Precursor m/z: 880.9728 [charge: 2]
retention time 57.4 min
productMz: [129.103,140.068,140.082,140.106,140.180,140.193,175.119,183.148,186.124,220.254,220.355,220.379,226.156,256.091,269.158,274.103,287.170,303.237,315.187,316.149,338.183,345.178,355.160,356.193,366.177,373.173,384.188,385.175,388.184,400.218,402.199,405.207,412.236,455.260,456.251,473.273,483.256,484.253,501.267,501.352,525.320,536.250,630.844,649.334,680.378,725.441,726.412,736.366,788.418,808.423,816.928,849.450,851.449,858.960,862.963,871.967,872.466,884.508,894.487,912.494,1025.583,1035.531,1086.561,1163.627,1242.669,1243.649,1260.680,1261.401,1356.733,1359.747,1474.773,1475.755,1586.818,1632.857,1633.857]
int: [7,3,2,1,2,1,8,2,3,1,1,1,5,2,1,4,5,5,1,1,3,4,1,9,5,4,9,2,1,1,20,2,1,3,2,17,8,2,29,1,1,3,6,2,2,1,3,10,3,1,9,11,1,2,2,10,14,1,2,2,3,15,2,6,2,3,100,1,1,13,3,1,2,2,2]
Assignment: KGTDVPKWISIMTER
Match confidence: confident, 99%
Competing matches: -
Modifications: none | Formula: C78H129N21O23S | Precursor mass error: +1.1 ppm | Cleavages seen: 13 of 14 | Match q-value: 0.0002 | Observed mass: 1759.931 Da | Residues the ladder does not order: T13-E14
Identified fragments: 175.119 [y1] | 186.124 [b2] | 226.156 [internal PK] | 256.091 [internal GTD-H2O] | 269.158 [b3-H2O] | 274.103 [internal GTD] | 287.170 [b3] | 316.149 [internal TDV] | 373.173 [internal GTDV] | 384.188 [b4-H2O] | 385.175 [b4-NH3] | 388.184 [y3-NH3] | 402.199 [b4] | 405.207 [y3] | 412.236 [internal PKW] | 473.273 [a5] | 483.256 [b5-H2O] | 501.267 [b5] | 525.320 [internal PKWI] | 536.250 [y4] | 630.844 [y10²⁺] | 649.334 [y5] | 680.378 [y11²⁺] | 726.412 [b7] | 736.366 [y6] | 788.418 [y13²⁺] | 816.928 [y14²⁺] | 849.450 [y7] | 871.967 [parent-H2O²⁺] | 872.466 [parent-NH3²⁺] | 894.487 [b8-H2O] | 912.494 [b8] | 1025.583 [b9] | 1035.531 [y8] | 1163.627 [y9] | 1242.669 [y10-H2O] | 1243.649 [y10-NH3] | 1260.680 [y10] | 1356.733 [b12] | 1359.747 [y11] | 1474.773 [y12] | 1586.818 [b14] | 1632.857 [y14] | 1633.857 [y14 iso1]

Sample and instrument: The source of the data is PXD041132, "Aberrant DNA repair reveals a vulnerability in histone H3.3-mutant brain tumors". Biological source: Homo sapiens. Recorded for this sample: strain: U2OS; material: cells (histone gel bands from total extract). The digestion used trypsin. Acquired on Q Exactive HF with HCD.